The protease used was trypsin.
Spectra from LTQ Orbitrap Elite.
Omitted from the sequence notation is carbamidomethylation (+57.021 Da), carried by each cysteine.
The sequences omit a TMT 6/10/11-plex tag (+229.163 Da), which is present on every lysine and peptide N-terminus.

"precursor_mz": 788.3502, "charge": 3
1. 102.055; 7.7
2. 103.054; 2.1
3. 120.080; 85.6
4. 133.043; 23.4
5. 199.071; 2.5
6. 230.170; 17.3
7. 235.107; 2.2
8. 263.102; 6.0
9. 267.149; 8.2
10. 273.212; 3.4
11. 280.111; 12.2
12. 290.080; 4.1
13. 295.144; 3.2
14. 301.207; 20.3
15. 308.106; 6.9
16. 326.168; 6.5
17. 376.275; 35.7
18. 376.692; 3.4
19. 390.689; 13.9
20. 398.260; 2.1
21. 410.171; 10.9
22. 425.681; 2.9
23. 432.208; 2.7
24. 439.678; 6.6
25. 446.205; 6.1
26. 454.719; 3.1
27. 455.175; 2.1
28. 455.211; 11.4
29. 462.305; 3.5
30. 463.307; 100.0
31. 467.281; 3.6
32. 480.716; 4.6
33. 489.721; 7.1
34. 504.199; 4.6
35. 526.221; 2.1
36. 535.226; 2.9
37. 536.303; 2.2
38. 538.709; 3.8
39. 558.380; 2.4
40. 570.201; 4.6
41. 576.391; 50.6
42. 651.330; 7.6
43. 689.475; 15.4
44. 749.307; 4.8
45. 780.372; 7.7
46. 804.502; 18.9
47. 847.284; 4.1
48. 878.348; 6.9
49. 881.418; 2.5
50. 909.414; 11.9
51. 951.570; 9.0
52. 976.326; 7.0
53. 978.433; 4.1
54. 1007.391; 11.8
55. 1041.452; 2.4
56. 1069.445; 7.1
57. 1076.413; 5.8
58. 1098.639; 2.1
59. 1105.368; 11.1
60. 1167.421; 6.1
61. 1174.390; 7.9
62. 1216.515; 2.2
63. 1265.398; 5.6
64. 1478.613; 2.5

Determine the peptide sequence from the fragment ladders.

Precursor m/z 788.3502, charge 3+, neutral mass 2362.029 Da.

We read the y series from the C-terminus, starting from water plus a proton (19.018):
y1 376.275: +357.257 = K(+229.16)
y2 463.307: +87.032 = S
y3 576.391: +113.084 = L/I
y4 689.475: +113.084 = L/I
y5 804.502: +115.027 = D
y6 951.570: +147.068 = F
y7 1098.639: +147.069 = F
Final y -> MH+: 1264.40 = a gap that this step does not resolve

b series, reading in from the N-terminus, initial value a proton (1.007):
b1 301.207: +300.200 = A with the terminal +229.16
b2 398.260: +97.053 = P
b 847.284: +449.024 = a gap that this step does not resolve
b 976.326: +129.042 = E
b 1105.368: +129.042 = E
b 1265.398: +160.030 = C(+57.02)

The steps fix AP[449.024]EECFFDLLSK, where a mass stands for residues that they leave open. Any L could be I.

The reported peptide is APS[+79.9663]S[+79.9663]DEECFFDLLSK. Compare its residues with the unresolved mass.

449.024: S[+79.9663]S[+79.9663]D, 449.024 by calculation
Whole peptide: calculated 2362.025 Da, measured 2362.029.

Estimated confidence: secure
Peak labels: {"102.055": "immonium E", "120.080": "immonium F", "133.043": "immonium C(cam)", "230.170": "whole tag", "235.107": "int. FD-CO", "263.102": "int. FD", "267.149": "int. FF-CO", "273.212": "a1", "280.111": "int. CF-CO", "290.080": "int. EC", "295.144": "int. FF", "301.207": "b1", "308.106": "int. CF", "376.275": "y1", "398.260": "b2", "410.171": "int. FFD", "455.175": "int. CFF", "463.307": "y2", "467.281": "b3-H3PO4", "558.380": "y3-H2O", "570.201": "int. CFFD", "576.391": "y3", "689.475": "y4", "749.307": "b5-H3PO4", "804.502": "y5", "847.284": "b5", "878.348": "b6-H3PO4", "951.570": "y6", "976.326": "b6", "1007.391": "b7-H3PO4", "1098.639": "y7", "1105.368": "b7", "1167.421": "b8-H3PO4", "1265.398": "b8"}